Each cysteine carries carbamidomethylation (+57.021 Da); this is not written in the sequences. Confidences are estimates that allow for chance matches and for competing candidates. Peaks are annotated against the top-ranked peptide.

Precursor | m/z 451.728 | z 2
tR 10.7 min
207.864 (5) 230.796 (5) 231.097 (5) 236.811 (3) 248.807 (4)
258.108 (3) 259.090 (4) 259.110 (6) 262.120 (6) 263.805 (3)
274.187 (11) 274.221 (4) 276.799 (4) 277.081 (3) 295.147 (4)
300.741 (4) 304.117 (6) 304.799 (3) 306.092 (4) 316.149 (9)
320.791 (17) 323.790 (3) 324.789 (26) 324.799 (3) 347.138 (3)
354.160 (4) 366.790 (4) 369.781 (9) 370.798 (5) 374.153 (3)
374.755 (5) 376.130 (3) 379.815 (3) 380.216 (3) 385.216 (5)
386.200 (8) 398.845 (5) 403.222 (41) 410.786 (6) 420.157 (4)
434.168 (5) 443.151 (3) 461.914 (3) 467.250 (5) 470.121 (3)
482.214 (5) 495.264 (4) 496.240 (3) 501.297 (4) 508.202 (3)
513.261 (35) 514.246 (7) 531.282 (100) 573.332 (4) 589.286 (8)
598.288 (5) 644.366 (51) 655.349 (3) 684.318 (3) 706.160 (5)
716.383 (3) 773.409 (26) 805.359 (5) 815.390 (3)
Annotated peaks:
274.187,y2 +VR
403.222,y3 +E
531.282,y4 +Q
644.366,y5 +I
773.409,y6 +E
259.090,b2 +EE
385.216,y3-H2O
386.200,y3-NH3
354.160,b3-H2O
482.214,b4-H2O
231.097,a2
258.108,int QE
Proposed peptide: EEIQEVR - 99%
Cleavages seen: 5 of 6 | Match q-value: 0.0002 | Organism: Bos taurus | Precursor neutral mass: 901.441 Da | Order not fixed by the main ion series: V6-R7

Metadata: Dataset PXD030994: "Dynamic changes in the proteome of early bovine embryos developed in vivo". The sample comes from Bos taurus. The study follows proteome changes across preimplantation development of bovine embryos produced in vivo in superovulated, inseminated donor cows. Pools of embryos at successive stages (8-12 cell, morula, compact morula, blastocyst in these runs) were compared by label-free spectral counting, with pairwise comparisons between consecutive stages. The peptides come from proteins digested with trypsin. Mass spectrometer used: timsTOF Pro.